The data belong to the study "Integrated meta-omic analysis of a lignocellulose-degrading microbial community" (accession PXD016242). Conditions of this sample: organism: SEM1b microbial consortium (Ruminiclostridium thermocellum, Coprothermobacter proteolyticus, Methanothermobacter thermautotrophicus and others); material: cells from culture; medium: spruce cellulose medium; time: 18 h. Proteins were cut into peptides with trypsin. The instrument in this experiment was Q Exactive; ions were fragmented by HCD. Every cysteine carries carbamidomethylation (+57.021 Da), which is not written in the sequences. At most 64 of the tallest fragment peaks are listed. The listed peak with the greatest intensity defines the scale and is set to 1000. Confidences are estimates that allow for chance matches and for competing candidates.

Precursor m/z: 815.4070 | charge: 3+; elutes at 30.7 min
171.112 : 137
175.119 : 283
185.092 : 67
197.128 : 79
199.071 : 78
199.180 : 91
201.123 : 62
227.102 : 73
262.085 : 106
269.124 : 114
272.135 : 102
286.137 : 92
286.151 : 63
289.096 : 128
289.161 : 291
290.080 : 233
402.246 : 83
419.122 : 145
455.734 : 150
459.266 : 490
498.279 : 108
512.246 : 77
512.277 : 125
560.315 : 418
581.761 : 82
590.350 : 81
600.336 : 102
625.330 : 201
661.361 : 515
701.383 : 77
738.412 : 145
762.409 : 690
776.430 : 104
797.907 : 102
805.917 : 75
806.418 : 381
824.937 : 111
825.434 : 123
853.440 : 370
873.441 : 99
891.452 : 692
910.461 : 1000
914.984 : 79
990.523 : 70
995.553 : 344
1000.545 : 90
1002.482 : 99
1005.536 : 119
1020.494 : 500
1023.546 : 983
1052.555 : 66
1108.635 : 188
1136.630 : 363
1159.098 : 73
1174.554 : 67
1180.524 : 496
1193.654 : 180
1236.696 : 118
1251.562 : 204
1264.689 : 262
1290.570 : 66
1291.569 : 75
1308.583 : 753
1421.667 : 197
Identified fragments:
m/z 175.119: y1 +R
m/z 289.161: y2 +N
m/z 402.246: y3 +I
m/z 459.266: y4 +G
m/z 560.315: y5 +T
m/z 661.361: y6 +T
m/z 762.409: y7 +T
m/z 891.452: y8 +E
m/z 1020.494: y9 +E
m/z 1180.524: y10 +C
m/z 1251.562: y11 +A
m/z 1308.583: y12 +G
m/z 1421.667: y13 +I
m/z 286.151: b2 +ER
m/z 512.246: b4 +PE
m/z 625.330: b5 +L
m/z 738.412: b6 +L
m/z 853.440: b7 +D
m/z 910.461: b8 +G
m/z 455.734: b8^2+
m/z 1023.546: b9 +I
m/z 512.277: b9^2+
m/z 1136.630: b10 +I
m/z 1193.654: b11 +G
m/z 1264.689: b12 +A
m/z 272.135: y2-NH3
m/z 873.441: y8-H2O
m/z 1002.482: y9-H2O
m/z 581.761: y10-H2O^2+
m/z 1290.570: y12-H2O
m/z 269.124: b2-NH3
m/z 1005.536: b9-H2O
m/z 995.553: a9
m/z 1108.635: a10
m/z 1236.696: a12
m/z 171.112: internal GI
m/z 227.102: internal PE
m/z 262.085: internal CE-CO
m/z 286.137: internal LDG
m/z 289.096: internal GAC
m/z 290.080: internal CE
m/z 419.122: internal CEE
m/z 1291.569: y12-H2O isotope
Top hit: ERPELLDGIIGACEETTTGINR (prob. 99%)
Monoisotopic mass: 2443.2013 Da; Mass error: -0.9 ppm; Bonds covered: 19 of 21; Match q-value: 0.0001; Measured neutral mass: 2443.199 Da; Order not fixed by the main ion series: E1-R2, P3-E4